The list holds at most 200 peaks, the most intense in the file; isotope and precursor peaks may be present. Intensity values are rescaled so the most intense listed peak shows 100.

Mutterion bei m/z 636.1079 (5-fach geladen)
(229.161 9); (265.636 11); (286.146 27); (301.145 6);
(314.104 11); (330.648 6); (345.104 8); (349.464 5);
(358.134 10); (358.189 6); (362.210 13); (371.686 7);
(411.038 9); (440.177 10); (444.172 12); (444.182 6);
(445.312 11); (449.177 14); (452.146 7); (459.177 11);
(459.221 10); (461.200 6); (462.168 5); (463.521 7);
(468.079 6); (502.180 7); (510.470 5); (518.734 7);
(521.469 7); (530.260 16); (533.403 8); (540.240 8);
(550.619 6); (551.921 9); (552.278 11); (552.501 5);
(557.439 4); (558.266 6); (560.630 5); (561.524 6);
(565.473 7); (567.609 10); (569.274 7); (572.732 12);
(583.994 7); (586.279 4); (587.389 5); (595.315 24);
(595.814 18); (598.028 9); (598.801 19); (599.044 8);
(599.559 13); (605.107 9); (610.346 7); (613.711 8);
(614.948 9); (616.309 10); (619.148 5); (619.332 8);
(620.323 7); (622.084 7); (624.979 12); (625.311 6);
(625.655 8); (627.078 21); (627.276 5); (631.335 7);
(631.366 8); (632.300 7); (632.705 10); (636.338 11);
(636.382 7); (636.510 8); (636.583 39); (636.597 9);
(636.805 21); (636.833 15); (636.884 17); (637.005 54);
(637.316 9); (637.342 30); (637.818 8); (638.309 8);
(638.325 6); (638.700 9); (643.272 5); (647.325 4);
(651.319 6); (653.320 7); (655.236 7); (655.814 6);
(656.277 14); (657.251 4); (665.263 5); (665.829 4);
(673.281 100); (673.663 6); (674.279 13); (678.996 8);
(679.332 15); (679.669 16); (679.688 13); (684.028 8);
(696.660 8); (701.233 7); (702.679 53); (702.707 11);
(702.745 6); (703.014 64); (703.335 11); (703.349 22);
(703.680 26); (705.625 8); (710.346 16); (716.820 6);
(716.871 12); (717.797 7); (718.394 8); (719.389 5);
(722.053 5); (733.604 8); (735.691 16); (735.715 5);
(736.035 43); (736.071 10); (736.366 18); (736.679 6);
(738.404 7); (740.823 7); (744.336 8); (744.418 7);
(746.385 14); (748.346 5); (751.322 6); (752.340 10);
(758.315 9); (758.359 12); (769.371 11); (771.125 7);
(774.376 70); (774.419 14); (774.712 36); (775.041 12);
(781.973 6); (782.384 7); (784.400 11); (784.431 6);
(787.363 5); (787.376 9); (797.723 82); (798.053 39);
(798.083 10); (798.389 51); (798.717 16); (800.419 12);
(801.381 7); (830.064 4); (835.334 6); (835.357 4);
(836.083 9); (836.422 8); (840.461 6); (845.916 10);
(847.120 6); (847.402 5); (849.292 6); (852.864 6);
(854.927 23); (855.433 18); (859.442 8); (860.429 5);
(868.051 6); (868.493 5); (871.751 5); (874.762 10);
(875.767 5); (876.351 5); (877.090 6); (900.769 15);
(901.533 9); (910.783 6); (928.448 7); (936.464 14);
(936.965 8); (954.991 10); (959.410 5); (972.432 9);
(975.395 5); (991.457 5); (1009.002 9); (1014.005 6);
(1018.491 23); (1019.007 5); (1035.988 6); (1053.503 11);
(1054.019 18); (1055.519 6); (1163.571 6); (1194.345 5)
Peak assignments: 358.134 internal QND, 444.172 internal NDVD, 459.177 b4, 540.240 b5-H2O, 595.315 y10^2, 595.814 y10^2 13C, 631.366 y5, 632.705 precursor-NH3^5, 673.281 b6, 674.279 b6 13C, 678.996 y16^3, 679.332 y16^3 13C, 679.669 y16^3 13C2, 702.679 y17^3, 703.014 y17^3 13C, 703.349 y17^3 13C2, 703.680 y17^3 13C3, 716.871 y12^2, 718.394 y6, 735.691 y18^3, 797.723 y20^3, 798.053 y20^3 13C, 798.389 y20^3 13C2, 798.717 y20^3 13C3, 845.916 y14-H2O^2, 854.927 y14^2, 855.433 y14^2 13C, 936.464 y15^2, 936.965 y15^2 13C, 972.432 b9, 1009.002 y16-H2O^2, 1053.503 y17^2
Peptide: TQNDVDIADVAYYFEKDVKDESLFHSK (90%)
Mods: none
Intensity explained: 31%
Cleavages seen: 12 of 26
Protein match: Epithelial cell adhesion molecule (EPCAM, Q3T0L5)
Location: 203-229

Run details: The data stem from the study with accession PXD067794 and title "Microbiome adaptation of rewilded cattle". The sample was obtained from Bos taurus. Sample conditions: material: feces; setting: rewilded free-ranging herd, forest and coastal foraging; extract: microbial cell protein, in-gel tryptic digest. The proteins underwent trypsin digestion. These spectra were measured on timsTOF Pro.